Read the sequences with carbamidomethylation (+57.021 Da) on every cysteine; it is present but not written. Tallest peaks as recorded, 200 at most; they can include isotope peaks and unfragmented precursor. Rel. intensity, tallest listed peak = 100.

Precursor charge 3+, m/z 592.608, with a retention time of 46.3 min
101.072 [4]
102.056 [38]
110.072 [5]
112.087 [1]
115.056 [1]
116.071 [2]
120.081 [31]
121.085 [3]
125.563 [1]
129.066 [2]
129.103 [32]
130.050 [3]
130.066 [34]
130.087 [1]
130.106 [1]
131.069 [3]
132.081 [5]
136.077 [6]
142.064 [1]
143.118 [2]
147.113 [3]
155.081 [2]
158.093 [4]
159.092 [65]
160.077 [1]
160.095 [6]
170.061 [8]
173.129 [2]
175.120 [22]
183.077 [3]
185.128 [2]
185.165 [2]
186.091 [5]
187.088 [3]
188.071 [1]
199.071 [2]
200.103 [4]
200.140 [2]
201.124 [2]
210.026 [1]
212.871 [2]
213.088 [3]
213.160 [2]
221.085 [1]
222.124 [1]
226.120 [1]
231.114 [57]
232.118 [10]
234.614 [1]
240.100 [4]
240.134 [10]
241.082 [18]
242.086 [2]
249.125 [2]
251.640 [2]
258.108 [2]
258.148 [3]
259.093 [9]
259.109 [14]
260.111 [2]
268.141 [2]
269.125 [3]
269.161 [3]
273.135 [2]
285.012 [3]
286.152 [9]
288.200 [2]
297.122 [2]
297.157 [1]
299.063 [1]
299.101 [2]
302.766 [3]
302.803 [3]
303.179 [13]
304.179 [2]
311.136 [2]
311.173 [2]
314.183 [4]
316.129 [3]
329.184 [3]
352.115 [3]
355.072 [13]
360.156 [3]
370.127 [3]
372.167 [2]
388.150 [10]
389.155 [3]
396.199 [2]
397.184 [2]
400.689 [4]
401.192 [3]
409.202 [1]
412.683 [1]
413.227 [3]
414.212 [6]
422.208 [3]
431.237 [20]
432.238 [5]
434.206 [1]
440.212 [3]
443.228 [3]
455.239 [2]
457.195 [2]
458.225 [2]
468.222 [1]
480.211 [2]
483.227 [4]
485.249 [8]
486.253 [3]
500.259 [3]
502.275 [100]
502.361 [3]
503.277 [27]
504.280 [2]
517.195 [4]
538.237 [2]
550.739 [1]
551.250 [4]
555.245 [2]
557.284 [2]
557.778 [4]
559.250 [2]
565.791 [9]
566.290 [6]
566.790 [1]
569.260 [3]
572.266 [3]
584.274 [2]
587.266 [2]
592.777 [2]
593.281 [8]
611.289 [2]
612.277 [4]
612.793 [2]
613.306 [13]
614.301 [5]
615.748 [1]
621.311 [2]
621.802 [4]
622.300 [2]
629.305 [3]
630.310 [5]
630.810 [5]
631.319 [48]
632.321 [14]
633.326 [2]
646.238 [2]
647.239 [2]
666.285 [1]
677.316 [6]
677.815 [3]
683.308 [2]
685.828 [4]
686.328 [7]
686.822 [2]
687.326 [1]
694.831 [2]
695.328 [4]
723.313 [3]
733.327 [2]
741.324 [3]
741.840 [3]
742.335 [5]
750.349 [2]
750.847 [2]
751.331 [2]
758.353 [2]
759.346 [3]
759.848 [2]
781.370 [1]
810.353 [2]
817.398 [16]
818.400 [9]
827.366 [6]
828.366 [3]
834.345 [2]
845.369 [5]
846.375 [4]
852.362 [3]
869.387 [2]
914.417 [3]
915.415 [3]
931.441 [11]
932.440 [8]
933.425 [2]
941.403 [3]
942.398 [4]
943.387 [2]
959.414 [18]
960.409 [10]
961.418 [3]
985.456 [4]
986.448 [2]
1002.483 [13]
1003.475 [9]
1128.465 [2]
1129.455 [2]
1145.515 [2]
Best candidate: [Gln->pyro-Glu]-QFEEEKANWEAQQR
Probability: 0.99
Calculated monoisotopic mass: 1774.7911 Da
Intensity explained: 68%
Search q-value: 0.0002
Measured neutral mass: 1774.802 Da
Interpreted peaks: 502.275 = y(4) | 159.092 = imm. W | 231.114 = a(2) | 631.319 = y(5) | 102.056 = imm. E | 120.081 = imm. F | 503.277 = y(4) 13C | 175.120 = y(1) | 431.237 = y(3) | 241.082 = internal EE-H2O | 959.414 = b(8) | 817.398 = y(6) | 632.321 = y(5) 13C | 259.109 = b(2) | 303.179 = y(2) | 1002.483 = y(8) | 613.306 = y(5)-H2O | 931.441 = y(7) | 388.150 = b(3) | 232.118 = a(2) 13C | 960.409 = b(8) 13C | 240.134 = internal EK-H2O | 818.400 = y(6) 13C | 286.152 = y(2)-NH3 | 259.093 = internal EE | 565.791 = y(9)^2 | 485.249 = y(4)-NH3 | 932.440 = y(7) 13C | 160.095 = imm. W 13C | 566.290 = y(9)^2 13C | 414.212 = y(3)-NH3 | 827.366 = b(7)-H2O | 845.369 = b(7) | 432.238 = y(3) 13C | 630.310 = y(10)^2 | 630.810 = y(10)^2 13C | 314.183 = internal KAN | 101.072 = imm. Q | 158.093 = y(1)-NH3 | 200.103 = internal AQ | 685.828 = y(11)-H2O^2 | 517.195 = b(4) | 846.375 = b(7) 13C | 621.802 = y(10)-NH3^2 | 400.689 = y(6)-NH3^2 | 985.456 = y(8)-NH3 | 914.417 = y(7)-NH3 | 121.085 = imm. F 13C | 360.156 = a(3) | 329.184 = internal EKA | 828.366 = b(7)-H2O 13C | 401.192 = y(6)-NH3^2 13C | 443.228 = internal EKAN | 258.148 = internal EK | 316.129 = internal WE | 413.227 = y(3)-H2O | 941.403 = b(8)-H2O | 486.253 = y(4)-NH3 13C | 961.418 = b(8) 13C2 | 389.155 = b(3) 13C | 915.415 = y(7)-NH3 13C | 621.311 = y(10)-H2O^2 | 750.847 = y(12)-NH3^2 | 480.211 = b(8)^2 | 242.086 = internal EE-H2O 13C | 694.831 = y(11)^2 | 646.238 = b(5) | 504.280 = y(4) 13C2 | 260.111 = b(2) 13C | 622.300 = y(10)-NH3^2 13C | 1128.465 = b(9)-NH3 | 750.349 = y(12)-H2O^2 | 458.225 = internal EEKA | 633.326 = y(5) 13C2 | 200.140 = internal KA | 251.640 = y(4)^2 | 311.173 = internal EKA-H2O | 372.167 = internal ANW | 566.790 = y(9)^2 13C2 | 409.202 = y(6)^2 | 112.087 = imm. R-NH3

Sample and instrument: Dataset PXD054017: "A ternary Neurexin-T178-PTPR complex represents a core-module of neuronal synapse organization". The study covers Mus musculus and Rattus norvegicus. Peptides were produced with trypsin as the protease. The fragmentation method was HCD.